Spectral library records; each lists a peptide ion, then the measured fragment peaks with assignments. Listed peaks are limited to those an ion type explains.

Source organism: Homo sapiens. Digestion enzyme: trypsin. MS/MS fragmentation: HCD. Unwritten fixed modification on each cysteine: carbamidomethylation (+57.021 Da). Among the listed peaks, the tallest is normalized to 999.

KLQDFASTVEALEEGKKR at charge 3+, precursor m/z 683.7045
<peaks>
120.080 : 130 "Imm-F"
157.133 : 76 "AL-CO internal"
173.128 : 68 "TV-CO internal"
175.118 : 395 "y1+"
185.128 : 59 "AL internal"
186.123 : 57 "GK internal"
201.123 : 86 "TV internal"
224.175 : 67 "b2-H2O+"
229.117 : 98 "VE internal"
235.107 : 59 "DF-CO internal"
242.149 : 72 "LQ internal"
242.185 : 100 "b2+"
243.133 : 65 "LE internal"
244.092 : 106 "QD internal"
263.102 : 64 "DF internal"
303.213 : 136 "y2+"
334.138 : 68 "DFA internal"
352.233 : 65 "b3-H2O+"
357.175 : 88 "LQD internal"
364.704 : 58 "y6-H2O++"
370.243 : 122 "b3+"
373.710 : 48 "y6++"
391.160 : 105 "QDF internal"
430.251 : 75 "y7++"
431.306 : 62 "y3+"
437.225 : 59 "b8-H2O++"
462.196 : 70 "QDFA internal"
465.770 : 57 "y8++"
485.270 : 158 "b4+"
486.759 : 65 "b9-H2O++"
488.328 : 549 "y4+"
521.286 : 52 "y9-H2O++"
530.291 : 61 "y9++"
599.361 : 50 "y5-H2O+"
617.371 : 615 "y5+"
632.338 : 135 "b5+"
703.375 : 227 "b6+"
728.402 : 107 "y6-H2O+"
729.392 : 52 "y6-NH3+"
746.413 : 999 "y6+"
772.396 : 160 "b7-H2O+"
790.406 : 146 "b7+"
859.496 : 625 "y7+"
873.443 : 312 "b8-H2O+"
891.454 : 443 "b8+"
895.951 : 52 "y16-NH3++"
930.533 : 716 "y8+"
972.510 : 75 "b9-H2O+"
990.521 : 219 "b9+"
1041.565 : 133 "y9-H2O+"
1059.575 : 751 "y9+"
1119.564 : 146 "b10+"
1158.642 : 172 "y10+"
1190.601 : 159 "b11+"
1259.690 : 94 "y11+"
1346.723 : 137 "y12+"
1417.759 : 77 "y13+"
</peaks>
Confidence: 0.99